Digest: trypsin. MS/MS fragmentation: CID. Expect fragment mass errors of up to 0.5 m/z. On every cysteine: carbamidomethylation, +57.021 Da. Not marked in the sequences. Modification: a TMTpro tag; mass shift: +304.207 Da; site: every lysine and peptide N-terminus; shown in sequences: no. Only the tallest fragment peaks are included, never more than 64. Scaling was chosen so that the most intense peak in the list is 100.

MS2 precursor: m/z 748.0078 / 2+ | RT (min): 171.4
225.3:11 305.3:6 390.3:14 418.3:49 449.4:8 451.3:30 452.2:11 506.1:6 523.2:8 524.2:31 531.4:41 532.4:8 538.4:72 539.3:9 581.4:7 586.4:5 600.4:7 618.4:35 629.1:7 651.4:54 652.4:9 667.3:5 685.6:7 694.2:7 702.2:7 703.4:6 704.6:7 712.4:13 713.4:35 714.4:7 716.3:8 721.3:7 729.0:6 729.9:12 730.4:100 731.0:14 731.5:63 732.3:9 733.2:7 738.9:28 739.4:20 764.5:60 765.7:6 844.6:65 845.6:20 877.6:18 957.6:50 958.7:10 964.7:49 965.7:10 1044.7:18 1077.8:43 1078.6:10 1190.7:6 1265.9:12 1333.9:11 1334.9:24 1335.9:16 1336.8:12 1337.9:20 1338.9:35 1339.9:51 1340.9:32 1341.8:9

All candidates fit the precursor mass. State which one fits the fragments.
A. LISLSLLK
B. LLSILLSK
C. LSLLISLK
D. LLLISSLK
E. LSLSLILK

Which one? B, LLSILLSK. b and y ions with a match: 11 for A, 14 for B, 11 for C, 10 for D and 7 for E.

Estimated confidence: probable
Also possible: ILSILLSK (unlikely)
Identified fragments for the first candidate:
- 390.3: a1
- 418.3: b1
- 451.3: y1
- 452.2: y1 M+1
- 531.4: b2
- 532.4: b2 M+1
- 538.4: y2
- 539.3: y2 M+1
- 600.4: b3-H2O
- 618.4: b3
- 651.4: y3
- 652.4: y3 M+1
- 738.9: parent-H2O²⁺
- 764.5: y4
- 765.7: y4 M+1
- 844.6: b5
- 845.6: b5 M+1
- 877.6: y5
- 957.6: b6
- 958.7: b6 M+1
- 964.7: y6
- 965.7: y6 M+1
- 1044.7: b7
- 1077.8: y7
- 1078.6: y7 M+1